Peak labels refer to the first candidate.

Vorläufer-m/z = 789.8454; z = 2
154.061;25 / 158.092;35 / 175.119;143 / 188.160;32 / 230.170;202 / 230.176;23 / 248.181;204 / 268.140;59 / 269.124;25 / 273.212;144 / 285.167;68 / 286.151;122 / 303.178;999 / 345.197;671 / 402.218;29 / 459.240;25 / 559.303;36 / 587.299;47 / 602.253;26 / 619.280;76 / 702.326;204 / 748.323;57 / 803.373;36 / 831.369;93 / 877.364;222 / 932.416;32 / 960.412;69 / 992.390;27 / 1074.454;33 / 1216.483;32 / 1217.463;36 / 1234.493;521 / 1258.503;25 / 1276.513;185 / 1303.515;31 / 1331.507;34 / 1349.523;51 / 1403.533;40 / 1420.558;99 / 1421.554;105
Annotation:
175.119  y1 +R
303.178  y2 +Q
619.280  y5 +NSD
748.323  y6 +E
877.364  y7 +E
992.390  y8 +D
1234.493  y11 +GGQ
345.197  b1 +(tmt)-N(deam)
402.218  b2 +G
459.240  b3 +G
587.299  b4 +Q
702.326  b5 +D
831.369  b6 +E
960.412  b7 +E
1074.454  b8 +N
1276.513  b10 +SD
158.092  y1-NH3
285.167  y2-H2O
286.151  y2-NH3
602.253  y5-NH3
1216.483  y11-H2O
1217.463  y11-NH3
1258.503  b10-H2O
559.303  a4
803.373  a6
932.416  a7
230.170  cleaved tag
Sequence: (tmt)-N(deam)GGQDEENSDQR (prob. 99%)
Molecular formula: C57[13C]4H96N19[15N]O29 | Error: +0.4 ppm | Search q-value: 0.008 | Source protein: E3 ubiquitin-protein ligase NEDD4-like (NEDD4L, Q96PU5) | Order not fixed by the main ion series: S9-D10

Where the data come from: The sample material stems from Homo sapiens. Sample details: material: cells; medium: IMDM with GlutaMAX and 10% fetal bovine serum; extract: pSer/pThr phosphopeptides (Ti4+-IMAC). Enzymatic digestion was performed using trypsin. Fragmentation was carried out by HCD, with Q Exactive Plus as the instrument.